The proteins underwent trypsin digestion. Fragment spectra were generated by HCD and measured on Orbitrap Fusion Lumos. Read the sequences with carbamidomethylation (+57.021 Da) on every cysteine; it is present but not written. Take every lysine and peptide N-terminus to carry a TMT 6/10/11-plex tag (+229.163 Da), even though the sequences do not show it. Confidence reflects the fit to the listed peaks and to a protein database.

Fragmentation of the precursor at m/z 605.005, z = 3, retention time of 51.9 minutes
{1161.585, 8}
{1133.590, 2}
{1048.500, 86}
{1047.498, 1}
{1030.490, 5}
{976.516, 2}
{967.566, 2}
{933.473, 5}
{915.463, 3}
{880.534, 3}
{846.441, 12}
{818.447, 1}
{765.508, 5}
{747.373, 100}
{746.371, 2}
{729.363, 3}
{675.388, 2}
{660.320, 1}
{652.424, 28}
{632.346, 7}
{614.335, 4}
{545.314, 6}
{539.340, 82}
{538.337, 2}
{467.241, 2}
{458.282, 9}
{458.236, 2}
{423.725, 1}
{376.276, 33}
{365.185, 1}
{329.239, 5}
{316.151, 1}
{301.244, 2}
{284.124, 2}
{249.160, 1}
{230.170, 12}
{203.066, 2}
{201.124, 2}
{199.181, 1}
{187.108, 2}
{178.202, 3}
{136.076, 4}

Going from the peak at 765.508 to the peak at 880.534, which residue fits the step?
Observed 115.026, residue mass 115.027, matched to aspartate (D).

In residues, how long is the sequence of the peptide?
The peptide is 12 residues long.

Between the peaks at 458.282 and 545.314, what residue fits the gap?
Peak-to-peak difference 87.032; matches serine (S), residue mass 87.032.

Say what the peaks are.
| m/z | ion |
|---|---|
| 376.276 | y1 +K |
| 539.340 | y2 +Y |
| 652.424 | y3 +L |
| 765.508 | y4 +L |
| 880.534 | y5 +D |
| 967.566 | y6 +S |
| 329.239 | b1 +V |
| 458.282 | b2 +E |
| 545.314 | b3 +S |
| 632.346 | b4 +S |
| 747.373 | b5 +D |
| 846.441 | b6 +V |
| 933.473 | b7 +S |
| 1048.500 | b8 +D |
| 1161.585 | b9 +L |
| 614.335 | b4-H2O |
| 729.363 | b5-H2O |
| 915.463 | b7-H2O |
| 1030.490 | b8-H2O |
| 301.244 | a1 |
| 818.447 | a6 |
| 1133.590 | a9 |
| 187.108 | int. VS |
| 203.066 | int. SD |
| 316.151 | int. SDL |
| 136.076 | immonium Y |
| 230.170 | whole tag |

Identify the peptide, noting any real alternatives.
VESSDVSDLLYK, confident, 99%

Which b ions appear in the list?
b1, b2, b3, b4, b5, b6, b7, b8 and b9.

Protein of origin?
Proteasome subunit beta type-8 (Psmb8, P28063), residues 259 to 270.